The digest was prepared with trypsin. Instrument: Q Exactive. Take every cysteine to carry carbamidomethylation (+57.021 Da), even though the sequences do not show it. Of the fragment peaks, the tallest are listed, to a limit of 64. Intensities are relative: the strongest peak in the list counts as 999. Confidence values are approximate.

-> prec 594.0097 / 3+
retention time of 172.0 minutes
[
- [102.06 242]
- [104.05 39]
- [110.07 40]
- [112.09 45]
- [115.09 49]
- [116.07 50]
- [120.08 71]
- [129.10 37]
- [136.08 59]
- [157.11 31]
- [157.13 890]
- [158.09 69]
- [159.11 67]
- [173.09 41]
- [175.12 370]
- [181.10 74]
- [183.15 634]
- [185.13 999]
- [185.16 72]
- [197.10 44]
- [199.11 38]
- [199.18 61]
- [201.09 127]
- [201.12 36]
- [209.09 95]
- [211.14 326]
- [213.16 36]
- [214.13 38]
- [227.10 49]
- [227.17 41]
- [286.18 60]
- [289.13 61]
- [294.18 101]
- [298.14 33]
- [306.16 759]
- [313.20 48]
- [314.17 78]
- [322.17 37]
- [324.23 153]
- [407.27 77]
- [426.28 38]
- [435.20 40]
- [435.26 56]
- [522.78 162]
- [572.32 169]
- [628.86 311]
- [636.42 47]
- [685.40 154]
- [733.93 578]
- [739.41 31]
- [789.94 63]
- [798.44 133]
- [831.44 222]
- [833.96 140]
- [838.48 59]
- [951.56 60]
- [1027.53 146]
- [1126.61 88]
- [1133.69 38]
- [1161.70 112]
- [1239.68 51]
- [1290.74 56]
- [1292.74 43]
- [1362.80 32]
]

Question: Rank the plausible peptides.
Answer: LAEPILVGRPSVIEMR
Confidence: very strong, 99%

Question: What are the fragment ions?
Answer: immonium E at 102.06; immonium M at 104.05; immonium R-17 at 112.09; y1-18 at 157.11; a2 at 157.13; y1-17 at 158.09; internal AE-28 at 173.09; y1 at 175.12; internal PI-28 at 183.15; b2 at 185.13; internal LV-28 at 185.16; internal EP-28 at 199.11; internal IL-28 at 199.18; internal AE at 201.09; internal EP-18 at 209.09; internal PI at 211.14; internal LV at 213.16; internal GR at 214.13; internal EP at 227.10; internal IL at 227.17; a3 at 286.18; y2-17 at 289.13; internal AEP at 298.14; y2 at 306.16; internal VGR at 313.20; b3 at 314.17; internal PIL at 324.23; internal LVGR at 426.28; y3 at 435.20; y9(2+) at 522.78; y10(2+) at 572.32; y11(2+) at 628.86; internal PILVGR at 636.42; y12(2+) at 685.40; y13(2+) at 733.93; y14-17(2+) at 789.94; y14(2+) at 798.44; y7 at 831.44; y15(2+) at 833.96; y9-17 at 1027.53; y10-17 at 1126.61; y11-17 at 1239.68

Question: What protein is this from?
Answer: NADP-dependent malic enzyme (maeB, A0A0H3LYV8), residues 475 to 490.